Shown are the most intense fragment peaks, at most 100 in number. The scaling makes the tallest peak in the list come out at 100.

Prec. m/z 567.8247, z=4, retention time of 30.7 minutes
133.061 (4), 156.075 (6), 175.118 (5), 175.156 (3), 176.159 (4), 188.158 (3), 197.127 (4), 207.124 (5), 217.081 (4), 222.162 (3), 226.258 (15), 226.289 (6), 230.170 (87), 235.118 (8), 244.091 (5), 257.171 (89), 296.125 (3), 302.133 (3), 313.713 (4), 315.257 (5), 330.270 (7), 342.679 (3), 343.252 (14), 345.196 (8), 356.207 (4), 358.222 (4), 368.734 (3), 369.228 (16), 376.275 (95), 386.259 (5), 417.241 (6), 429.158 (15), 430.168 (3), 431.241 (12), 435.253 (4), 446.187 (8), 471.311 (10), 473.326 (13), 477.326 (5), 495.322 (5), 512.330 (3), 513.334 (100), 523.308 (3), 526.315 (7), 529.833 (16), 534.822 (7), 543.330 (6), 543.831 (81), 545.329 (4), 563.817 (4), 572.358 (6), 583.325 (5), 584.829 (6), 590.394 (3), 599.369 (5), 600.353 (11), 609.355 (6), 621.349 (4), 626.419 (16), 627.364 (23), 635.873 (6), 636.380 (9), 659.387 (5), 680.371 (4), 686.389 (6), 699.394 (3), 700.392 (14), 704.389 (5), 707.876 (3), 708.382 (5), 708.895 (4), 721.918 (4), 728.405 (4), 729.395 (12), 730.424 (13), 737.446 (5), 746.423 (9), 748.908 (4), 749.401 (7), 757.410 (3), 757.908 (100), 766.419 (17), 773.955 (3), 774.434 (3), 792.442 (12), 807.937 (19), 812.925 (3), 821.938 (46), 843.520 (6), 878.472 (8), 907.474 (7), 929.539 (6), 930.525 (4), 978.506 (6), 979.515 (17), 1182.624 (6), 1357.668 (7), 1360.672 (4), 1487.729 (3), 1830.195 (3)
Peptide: [TMT6plex]-LQEEK[TMT6plex]PSEDQIHK[TMT6plex]
Certainty: 99%
Lower-ranked matches: nothing close
Modified residues: a TMT 6/10/11-plex tag on the N-terminus, a TMT 6/10/11-plex tag on K5 and a TMT 6/10/11-plex tag on K13
Error: -1.5 ppm
Share of listed intensity explained: 66%
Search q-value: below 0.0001
From protein: E3 ubiquitin-protein ligase RNF169 (RNF169, Q8NCN4)
Position in protein: 198-210
Organism: Homo sapiens
Residues whose order the peaks leave open: P6-S7
Peaks accounted for: 376.275 [y(1)], 513.334 [y(2)], 257.171 [y(2)^2], 626.419 [y(3)], 313.713 [y(3)^2], 435.253 [y(5)^2], 1182.624 [y(8)], 343.252 [b(1)], 471.311 [b(2)], 600.353 [b(3)], 729.395 [b(4)], 543.831 [b(5)^2], 635.873 [b(7)^2], 700.392 [b(8)^2], 757.908 [b(9)^2], 821.938 [b(10)^2], 878.472 [b(11)^2], 495.322 [y(2)-H2O], 737.446 [y(4)-NH3], 369.228 [y(4)-NH3^2], 583.325 [b(3)-NH3], 534.822 [b(5)-H2O^2], 627.364 [b(7)-NH3^2], 748.908 [b(9)-H2O^2], 749.401 [b(9)-NH3^2], 812.925 [b(10)-H2O^2], 315.257 [a(1)], 572.358 [a(3)], 217.081 [internal SE], 244.091 [internal DQ], 429.158 [internal PSED], 230.170 [cleaved tag]

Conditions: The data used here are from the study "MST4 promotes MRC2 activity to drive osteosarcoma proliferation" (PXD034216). The biological material was derived from Homo sapiens. Sample conditions: strain: SaOS-2; material: osteosarcoma cells; tmt mix: MST4 overexpression and empty vector control, three replicates each. The peptides come from proteins digested with trypsin. The instrument in this experiment was Orbitrap Fusion; ions were fragmented by HCD.